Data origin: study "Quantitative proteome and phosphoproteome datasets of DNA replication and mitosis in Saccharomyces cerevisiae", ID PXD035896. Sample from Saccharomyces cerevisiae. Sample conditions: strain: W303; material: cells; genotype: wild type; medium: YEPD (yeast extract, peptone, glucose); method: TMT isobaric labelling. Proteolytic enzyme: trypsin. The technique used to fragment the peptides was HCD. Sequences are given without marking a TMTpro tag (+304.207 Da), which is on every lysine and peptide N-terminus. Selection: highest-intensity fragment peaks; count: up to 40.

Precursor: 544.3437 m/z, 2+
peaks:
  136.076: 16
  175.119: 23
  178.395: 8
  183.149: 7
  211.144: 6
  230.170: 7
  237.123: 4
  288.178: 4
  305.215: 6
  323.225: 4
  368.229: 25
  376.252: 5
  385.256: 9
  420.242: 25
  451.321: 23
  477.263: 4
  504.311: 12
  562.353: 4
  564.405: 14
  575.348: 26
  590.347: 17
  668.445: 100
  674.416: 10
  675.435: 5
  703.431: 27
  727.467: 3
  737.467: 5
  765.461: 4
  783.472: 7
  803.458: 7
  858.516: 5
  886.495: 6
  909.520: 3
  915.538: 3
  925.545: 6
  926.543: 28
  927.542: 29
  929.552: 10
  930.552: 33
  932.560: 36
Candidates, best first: {"DGLLPLR": "65%", "DGLPLLR": "10%", "none of these": "25%"}
The order of two neighbouring residues is in doubt.
Precursor neutral mass: 1086.673 Da
Assignments (best match): 175.12 -> y1; 183.15 -> internal LP-CO; 211.14 -> internal LP; 305.22 -> cleaved tag; 368.23 -> y3-NH3; 385.26 -> y3; 420.24 -> b1; 477.26 -> b2; 562.35 -> a3; 590.35 -> b3; 668.45 -> y6; 675.44 -> a4; 703.43 -> b4